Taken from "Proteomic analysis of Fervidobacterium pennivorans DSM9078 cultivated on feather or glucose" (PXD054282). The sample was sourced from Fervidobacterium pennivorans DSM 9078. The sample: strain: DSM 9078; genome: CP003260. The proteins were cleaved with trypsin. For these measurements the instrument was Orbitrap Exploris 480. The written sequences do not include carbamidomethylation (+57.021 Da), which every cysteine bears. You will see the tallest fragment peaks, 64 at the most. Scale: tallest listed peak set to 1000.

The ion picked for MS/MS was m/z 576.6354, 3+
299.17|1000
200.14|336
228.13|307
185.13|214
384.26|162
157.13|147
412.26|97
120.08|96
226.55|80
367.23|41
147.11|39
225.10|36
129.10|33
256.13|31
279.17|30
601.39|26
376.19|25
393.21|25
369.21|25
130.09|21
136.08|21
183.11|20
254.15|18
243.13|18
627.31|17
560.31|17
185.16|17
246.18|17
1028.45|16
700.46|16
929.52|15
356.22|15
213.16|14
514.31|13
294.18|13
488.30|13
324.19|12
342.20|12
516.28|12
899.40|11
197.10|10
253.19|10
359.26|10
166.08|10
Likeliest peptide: FNNHASLDEVIELVK
Estimated probability: 90%
Mods: none
Elemental formula: C77H122N20O25
Theoretical neutral mass: 1726.8890 Da
Error: -2.7 ppm
Intensity explained: 10%
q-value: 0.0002
Protein match: Metal-dependent hydrolase, beta-lactamase superfamily III (Ferpe_1433, H9UDB1)
Position in protein: 219-233
Protein's organism: Fervidobacterium pennivorans
Assigned peaks:
120.08,imm(F)
147.11,y1
129.10,y1-H2O
601.39,y5
130.09,y1-NH3
246.18,y2
1028.45,b9
700.46,y6
488.30,y4
899.40,b8
359.26,y3